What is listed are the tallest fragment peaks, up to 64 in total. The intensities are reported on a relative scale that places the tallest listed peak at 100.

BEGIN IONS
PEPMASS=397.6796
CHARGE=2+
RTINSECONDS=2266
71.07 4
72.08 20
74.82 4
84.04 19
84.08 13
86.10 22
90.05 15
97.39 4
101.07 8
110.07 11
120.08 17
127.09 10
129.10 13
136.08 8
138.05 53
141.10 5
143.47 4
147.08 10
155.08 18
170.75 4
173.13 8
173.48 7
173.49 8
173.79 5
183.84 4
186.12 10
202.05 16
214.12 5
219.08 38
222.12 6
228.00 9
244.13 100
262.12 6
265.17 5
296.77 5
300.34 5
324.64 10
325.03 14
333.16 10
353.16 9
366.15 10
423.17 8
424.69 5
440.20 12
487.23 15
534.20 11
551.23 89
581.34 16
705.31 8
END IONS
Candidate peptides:
#1 AM[Oxidation]FGQPGA [confident, 99%]
Modified residues: oxidation on M2
Calculated monoisotopic mass: 793.3429 Da
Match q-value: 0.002
Order taken from the database: A1-M2
Annotated peaks: 84.04: immonium Q-NH3, 90.05: y1, 101.07: immonium Q, 120.08: immonium F, 147.08: y2, 155.08: b2-CH4SO, 219.08: b2, 244.13: y3, 333.16: internal FGQ, 366.15: b3, 423.17: b4, 487.23: b5-CH4SO, 534.20: b5-NH3, 551.23: b5, 705.31: b7

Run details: Source species: Homo sapiens. Experimental condition: run type: fraction series; strain: SK-N-MC expressing HLA-A*02:01; material: cells; health: Ewing sarcoma; treatment: untreated; extract: HLA class I peptides (bb7.2 immunoprecipitation); fraction: 4. Undigested sample; no protease applied. Mass spectrometer used: Orbitrap Fusion.